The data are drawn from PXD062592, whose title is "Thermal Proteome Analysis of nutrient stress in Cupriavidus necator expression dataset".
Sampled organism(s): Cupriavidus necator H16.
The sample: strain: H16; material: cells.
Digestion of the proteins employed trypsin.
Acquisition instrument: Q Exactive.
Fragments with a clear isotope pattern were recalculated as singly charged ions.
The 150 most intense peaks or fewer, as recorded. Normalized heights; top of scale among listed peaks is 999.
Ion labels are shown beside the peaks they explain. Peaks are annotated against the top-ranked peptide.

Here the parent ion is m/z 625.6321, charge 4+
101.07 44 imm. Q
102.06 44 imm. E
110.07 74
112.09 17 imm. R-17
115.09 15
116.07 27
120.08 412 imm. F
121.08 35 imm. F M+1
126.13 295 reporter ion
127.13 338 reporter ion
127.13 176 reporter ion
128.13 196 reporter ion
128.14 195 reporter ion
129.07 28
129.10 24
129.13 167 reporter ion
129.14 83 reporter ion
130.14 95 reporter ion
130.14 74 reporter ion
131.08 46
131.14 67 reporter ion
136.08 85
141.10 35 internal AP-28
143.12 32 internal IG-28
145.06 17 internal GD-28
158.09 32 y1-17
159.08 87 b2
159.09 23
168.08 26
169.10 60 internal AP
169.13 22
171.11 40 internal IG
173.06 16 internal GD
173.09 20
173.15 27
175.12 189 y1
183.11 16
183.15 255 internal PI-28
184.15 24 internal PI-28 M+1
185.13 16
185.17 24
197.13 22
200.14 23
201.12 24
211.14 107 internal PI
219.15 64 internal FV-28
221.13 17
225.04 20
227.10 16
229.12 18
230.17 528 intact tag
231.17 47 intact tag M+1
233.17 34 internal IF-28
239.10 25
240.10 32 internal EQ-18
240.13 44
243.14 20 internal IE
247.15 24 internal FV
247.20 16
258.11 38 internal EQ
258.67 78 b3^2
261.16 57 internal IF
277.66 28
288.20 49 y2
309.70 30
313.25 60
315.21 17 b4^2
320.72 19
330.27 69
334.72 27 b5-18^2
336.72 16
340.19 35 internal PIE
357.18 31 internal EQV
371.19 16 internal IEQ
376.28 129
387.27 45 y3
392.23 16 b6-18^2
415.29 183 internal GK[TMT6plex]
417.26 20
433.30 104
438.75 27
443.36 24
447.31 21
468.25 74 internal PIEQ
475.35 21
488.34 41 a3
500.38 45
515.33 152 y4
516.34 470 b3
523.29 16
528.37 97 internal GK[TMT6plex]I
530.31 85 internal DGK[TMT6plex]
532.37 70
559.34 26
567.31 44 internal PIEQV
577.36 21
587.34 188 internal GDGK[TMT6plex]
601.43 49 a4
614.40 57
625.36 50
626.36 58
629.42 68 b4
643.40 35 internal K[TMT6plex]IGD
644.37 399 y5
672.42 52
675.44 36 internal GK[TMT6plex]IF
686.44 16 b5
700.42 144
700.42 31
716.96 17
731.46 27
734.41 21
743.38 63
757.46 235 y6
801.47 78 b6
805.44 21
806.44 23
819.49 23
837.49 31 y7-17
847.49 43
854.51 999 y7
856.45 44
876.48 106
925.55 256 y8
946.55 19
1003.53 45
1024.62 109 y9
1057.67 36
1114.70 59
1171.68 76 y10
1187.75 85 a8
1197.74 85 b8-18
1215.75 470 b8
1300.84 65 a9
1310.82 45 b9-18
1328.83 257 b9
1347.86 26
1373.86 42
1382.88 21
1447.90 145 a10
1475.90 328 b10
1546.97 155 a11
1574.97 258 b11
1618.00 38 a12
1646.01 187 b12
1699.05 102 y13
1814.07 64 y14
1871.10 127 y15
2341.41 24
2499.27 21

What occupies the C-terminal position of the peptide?
Arginine (R)

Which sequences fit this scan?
{"TGK[TMT6plex]IGDGK[TMT6plex]IFVAPIEQVIR": "very strong"}

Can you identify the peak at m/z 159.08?
The identity of the m/z 159.08 peak is b2: the first 2 residues (TG), charge 1+.

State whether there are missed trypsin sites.
2, after K3 and K8.

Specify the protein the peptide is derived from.
Nitrogen regulatory protein PII (glnK, Q0KEV0), residues 83 to 101.

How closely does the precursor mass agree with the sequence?
The mass error is +0.1 ppm, as the calculated m/z is 625.6320.